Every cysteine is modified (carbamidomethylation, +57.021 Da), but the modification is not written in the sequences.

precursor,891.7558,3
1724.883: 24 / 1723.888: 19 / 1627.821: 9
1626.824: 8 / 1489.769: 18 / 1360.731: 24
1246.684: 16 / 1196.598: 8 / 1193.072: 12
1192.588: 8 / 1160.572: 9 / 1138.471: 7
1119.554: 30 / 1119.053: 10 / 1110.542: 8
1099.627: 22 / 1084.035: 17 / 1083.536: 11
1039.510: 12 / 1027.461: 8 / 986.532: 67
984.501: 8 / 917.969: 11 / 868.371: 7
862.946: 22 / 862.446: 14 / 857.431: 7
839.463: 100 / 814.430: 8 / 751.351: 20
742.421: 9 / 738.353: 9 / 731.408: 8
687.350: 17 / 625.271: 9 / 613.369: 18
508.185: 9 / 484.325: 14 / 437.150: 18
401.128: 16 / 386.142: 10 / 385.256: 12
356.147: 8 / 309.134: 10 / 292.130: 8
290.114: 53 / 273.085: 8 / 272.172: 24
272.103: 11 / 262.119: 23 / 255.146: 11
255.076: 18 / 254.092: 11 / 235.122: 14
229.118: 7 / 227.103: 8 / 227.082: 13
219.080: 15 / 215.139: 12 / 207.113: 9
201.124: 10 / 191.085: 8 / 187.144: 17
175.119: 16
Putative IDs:
1. SW[Oxidation]M[Oxidation]AAQDQPHENFIFPEEVLPR, 0.75
2. something unlisted, 0.25
Neutral mass: 2672.246 Da
Fragment matches:
1724.883: 24 y14 iso1 / 1723.888: 19 y14 / 1627.821: 9 y13 iso1
1626.824: 8 y13 / 1489.769: 18 y12 / 1360.731: 24 y11
1246.684: 16 y10 / 1196.598: 8 unassigned / 1193.072: 12 unassigned
1192.588: 8 unassigned / 1160.572: 9 unassigned / 1138.471: 7 unassigned
1119.554: 30 unassigned / 1119.053: 10 y19(2+) / 1110.542: 8 y19-NH3(2+)
1099.627: 22 unassigned / 1084.035: 17 y18(2+) iso1 / 1083.536: 11 y18(2+)
1039.510: 12 y17-NH3(2+) / 1027.461: 8 unassigned / 986.532: 67 y8
984.501: 8 unassigned / 917.969: 11 y15-NH3(2+) / 868.371: 7 unassigned
862.946: 22 y14(2+) iso1 / 862.446: 14 y14(2+) / 857.431: 7 unassigned
839.463: 100 y7 / 814.430: 8 unassigned / 751.351: 20 unassigned
742.421: 9 unassigned / 738.353: 9 unassigned / 731.408: 8 unassigned
687.350: 17 unassigned / 625.271: 9 int. PHENF / 613.369: 18 y5
508.185: 9 b4 / 484.325: 14 y4 / 437.150: 18 b3
401.128: 16 unassigned / 386.142: 10 unassigned / 385.256: 12 y3
356.147: 8 int. PEE / 309.134: 10 unassigned / 292.130: 8 unassigned
290.114: 53 b2 / 273.085: 8 unassigned / 272.172: 24 y2
272.103: 11 b2-H2O / 262.119: 23 a2 / 255.146: 11 y2-NH3
255.076: 18 unassigned / 254.092: 11 unassigned / 235.122: 14 unassigned
229.118: 7 int. EV / 227.103: 8 int. PE / 227.082: 13 unassigned
219.080: 15 int. M[Oxidation]A / 215.139: 12 unassigned / 207.113: 9 unassigned
201.124: 10 int. EV-CO / 191.085: 8 int. M[Oxidation]A-CO / 187.144: 17 unassigned
175.119: 16 y1

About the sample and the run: Protein cleavage by trypsin. The mass spectrometer was Q Exactive.